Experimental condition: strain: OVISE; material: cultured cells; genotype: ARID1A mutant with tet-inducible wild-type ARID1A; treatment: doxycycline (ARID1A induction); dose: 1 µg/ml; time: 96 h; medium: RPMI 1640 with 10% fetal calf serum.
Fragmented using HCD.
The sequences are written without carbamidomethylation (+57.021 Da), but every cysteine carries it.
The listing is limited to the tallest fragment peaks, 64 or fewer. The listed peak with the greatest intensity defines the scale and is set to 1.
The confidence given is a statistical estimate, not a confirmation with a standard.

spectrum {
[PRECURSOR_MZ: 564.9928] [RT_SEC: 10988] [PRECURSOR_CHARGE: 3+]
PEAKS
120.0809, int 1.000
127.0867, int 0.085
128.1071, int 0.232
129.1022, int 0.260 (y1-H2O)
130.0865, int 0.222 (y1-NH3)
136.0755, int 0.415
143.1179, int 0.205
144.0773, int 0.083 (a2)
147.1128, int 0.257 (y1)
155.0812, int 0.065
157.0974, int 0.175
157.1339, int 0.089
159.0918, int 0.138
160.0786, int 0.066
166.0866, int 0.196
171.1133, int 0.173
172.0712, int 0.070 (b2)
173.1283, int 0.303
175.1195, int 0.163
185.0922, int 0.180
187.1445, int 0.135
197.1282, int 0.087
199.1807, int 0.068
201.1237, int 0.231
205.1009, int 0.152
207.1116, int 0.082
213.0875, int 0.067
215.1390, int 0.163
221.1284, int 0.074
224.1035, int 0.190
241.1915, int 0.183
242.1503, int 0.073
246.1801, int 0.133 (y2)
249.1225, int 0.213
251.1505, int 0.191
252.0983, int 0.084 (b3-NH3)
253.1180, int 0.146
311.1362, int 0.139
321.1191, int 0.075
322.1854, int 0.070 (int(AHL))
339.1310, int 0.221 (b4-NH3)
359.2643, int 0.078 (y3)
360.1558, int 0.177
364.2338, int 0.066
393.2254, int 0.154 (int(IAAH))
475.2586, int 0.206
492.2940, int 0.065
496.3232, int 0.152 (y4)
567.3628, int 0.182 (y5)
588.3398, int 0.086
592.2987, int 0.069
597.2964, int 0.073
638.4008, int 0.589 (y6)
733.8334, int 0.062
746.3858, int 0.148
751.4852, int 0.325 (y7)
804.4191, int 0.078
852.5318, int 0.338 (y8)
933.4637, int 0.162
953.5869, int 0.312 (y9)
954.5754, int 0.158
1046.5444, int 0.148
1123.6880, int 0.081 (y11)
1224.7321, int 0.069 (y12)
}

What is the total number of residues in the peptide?
A total of 17 residues.

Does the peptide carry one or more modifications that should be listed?
The answer is no.

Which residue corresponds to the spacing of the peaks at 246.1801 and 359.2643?
The gap is 113.0842, which matches leucine or isoleucine (L/I), residue mass 113.0841.

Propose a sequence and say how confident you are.
NGPSLTGLTTIAAHLVK
Certainty: 0.99

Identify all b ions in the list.
b2.

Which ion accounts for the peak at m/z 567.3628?
You are looking at y5 at m/z 567.3628, which corresponds to the last 5 residues (AHLVK), charge 1+.

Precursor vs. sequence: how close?
That is an error of -0.3 ppm, since the calculated m/z is 564.9929.

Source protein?
Eukaryotic translation elongation factor 1 epsilon-1 (EEF1E1, O43324), residues 37 to 53.